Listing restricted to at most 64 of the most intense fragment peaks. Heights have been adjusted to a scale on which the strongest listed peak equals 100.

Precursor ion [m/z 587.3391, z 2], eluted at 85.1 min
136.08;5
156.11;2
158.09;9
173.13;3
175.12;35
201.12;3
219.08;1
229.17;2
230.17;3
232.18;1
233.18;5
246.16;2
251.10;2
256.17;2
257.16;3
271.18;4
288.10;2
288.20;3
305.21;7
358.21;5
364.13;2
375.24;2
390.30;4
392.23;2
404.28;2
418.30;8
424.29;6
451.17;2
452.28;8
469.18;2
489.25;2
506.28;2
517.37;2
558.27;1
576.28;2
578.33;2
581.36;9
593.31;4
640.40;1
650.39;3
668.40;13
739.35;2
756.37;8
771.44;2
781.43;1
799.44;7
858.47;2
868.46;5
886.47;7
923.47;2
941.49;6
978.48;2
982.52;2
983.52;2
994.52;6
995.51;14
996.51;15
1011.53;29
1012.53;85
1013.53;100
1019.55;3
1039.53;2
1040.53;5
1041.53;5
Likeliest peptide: (tmtpro)-IYSMSLR
Estimated probability: 99%
PTMs: a TMTpro tag on the N-terminus; Molecular formula: C46[13C]7H89N11[15N]2O14S; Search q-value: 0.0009; Source protein: PH-interacting protein (Phip, Q8VDD9); Protein positions: 1403-1409; Taxon: Mus musculus; Residues the ladder does not order: none
Marked peaks:
m/z 136.08: immonium Y
m/z 158.09: y1-NH3
m/z 175.12: y1
m/z 271.18: y2-NH3
m/z 288.20: y2
m/z 305.21: whole tag
m/z 358.21: y3-NH3
m/z 375.24: y3
m/z 390.30: a1
m/z 418.30: b1
m/z 469.18: internal YSMS
m/z 489.25: y4-NH3
m/z 506.28: y4
m/z 576.28: y5-NH3
m/z 578.33: p-H2O++
m/z 581.36: b2
m/z 593.31: y5
m/z 640.40: a3
m/z 650.39: b3-H2O
m/z 668.40: b3
m/z 739.35: y6-NH3
m/z 756.37: y6
m/z 771.44: a4
m/z 781.43: b4-H2O
m/z 799.44: b4
m/z 858.47: a5
m/z 868.46: b5-H2O
m/z 886.47: b5

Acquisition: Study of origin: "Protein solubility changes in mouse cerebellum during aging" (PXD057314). Source organism: Mus musculus. The sample: run type: fraction series; material: cerebellum; fraction: 20. Proteins were proteolysed with trypsin. The instrument was Orbitrap Exploris 480, and the fragmentation method was HCD.